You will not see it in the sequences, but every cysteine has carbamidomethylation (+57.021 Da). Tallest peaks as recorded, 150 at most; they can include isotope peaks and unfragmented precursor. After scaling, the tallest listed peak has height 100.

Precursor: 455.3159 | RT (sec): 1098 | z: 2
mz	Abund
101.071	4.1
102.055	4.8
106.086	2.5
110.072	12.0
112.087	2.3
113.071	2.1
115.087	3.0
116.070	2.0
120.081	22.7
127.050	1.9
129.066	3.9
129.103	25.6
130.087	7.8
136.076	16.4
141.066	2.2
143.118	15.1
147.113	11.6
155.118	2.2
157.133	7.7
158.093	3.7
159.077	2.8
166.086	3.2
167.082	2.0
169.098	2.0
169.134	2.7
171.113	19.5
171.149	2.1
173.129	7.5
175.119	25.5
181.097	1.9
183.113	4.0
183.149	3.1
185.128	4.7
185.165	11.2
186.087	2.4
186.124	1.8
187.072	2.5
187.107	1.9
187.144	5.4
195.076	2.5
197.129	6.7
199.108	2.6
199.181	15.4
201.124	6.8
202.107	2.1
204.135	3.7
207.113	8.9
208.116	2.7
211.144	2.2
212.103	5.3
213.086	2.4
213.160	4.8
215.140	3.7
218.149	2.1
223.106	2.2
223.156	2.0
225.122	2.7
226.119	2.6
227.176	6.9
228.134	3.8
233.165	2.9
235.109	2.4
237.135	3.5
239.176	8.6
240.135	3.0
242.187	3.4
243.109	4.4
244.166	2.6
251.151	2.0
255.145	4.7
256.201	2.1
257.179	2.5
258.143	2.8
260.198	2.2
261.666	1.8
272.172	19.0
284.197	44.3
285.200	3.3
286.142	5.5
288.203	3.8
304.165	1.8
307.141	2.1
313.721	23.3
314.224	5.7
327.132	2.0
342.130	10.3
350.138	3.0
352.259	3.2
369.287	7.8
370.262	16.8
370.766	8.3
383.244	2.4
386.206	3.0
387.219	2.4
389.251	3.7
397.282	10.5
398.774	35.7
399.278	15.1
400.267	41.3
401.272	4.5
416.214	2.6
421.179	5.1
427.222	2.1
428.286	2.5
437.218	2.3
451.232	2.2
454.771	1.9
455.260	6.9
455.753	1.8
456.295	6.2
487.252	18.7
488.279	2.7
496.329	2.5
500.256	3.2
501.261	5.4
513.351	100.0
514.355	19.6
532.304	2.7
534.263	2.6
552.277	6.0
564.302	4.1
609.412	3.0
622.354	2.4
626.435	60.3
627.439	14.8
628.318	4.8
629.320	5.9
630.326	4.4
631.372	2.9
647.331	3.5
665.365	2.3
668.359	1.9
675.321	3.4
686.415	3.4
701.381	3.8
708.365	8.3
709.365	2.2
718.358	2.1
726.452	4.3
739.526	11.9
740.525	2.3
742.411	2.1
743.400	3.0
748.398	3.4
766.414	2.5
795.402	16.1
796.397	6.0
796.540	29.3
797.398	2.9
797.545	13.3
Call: LGLLLKPR
Match confidence: very high
Monoisotopic mass: 908.6171 Da; Error: +0.1 ppm; Matched intensity: 54%; Bonds covered: 7 of 7; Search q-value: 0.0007; From protein: Polymerase nucleotidyl transferase domain-containing protein (VC_1210, Q9KSP6); Position in protein: 227-234; Species: Vibrio cholerae; Neutral mass: 908.617 Da; Stretches of unproven order: none
What each peak is:
Imm-R-NH3: 112.087
a2: 143.118
y1-NH3: 158.093
b2: 171.113
y1: 175.119
LL-CO internal: 199.181
LL internal: 227.176
LK internal: 242.187
y2-NH3: 255.145
a3: 256.201
y4^2+: 257.179
y2: 272.172
b3: 284.197
b3 isotope: 285.200
y5^2+: 313.721
y5^2+ isotope: 314.224
a4: 369.287
y6^2+: 370.262
y6^2+ isotope: 370.766
y3-NH3: 383.244
b4: 397.282
y7^2+: 398.774
y7^2+ isotope: 399.278
y3: 400.267
y3 isotope: 401.272
y4-NH3: 496.329
y4: 513.351
y4 isotope: 514.355
y5-NH3: 609.412
y5: 626.435
y5 isotope: 627.439
y6: 739.526
y6 isotope: 740.525
y7: 796.540
y7 isotope: 797.545
Probable co-eluting peptide: HVDSLITIPNEK [z=3] - y1 147.113, b2 237.135, y4 487.252, b5 552.277, b6 665.365, y6 701.381, b7 766.414

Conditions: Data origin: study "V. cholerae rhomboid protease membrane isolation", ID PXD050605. Material from Vibrio cholerae O1 biovar El Tor str. N16961 was analysed. The sample: strain: N16961; material: membrane fraction; fraction: gel band 10. Peptides were produced with trypsin as the protease. The data come from Orbitrap Fusion Lumos.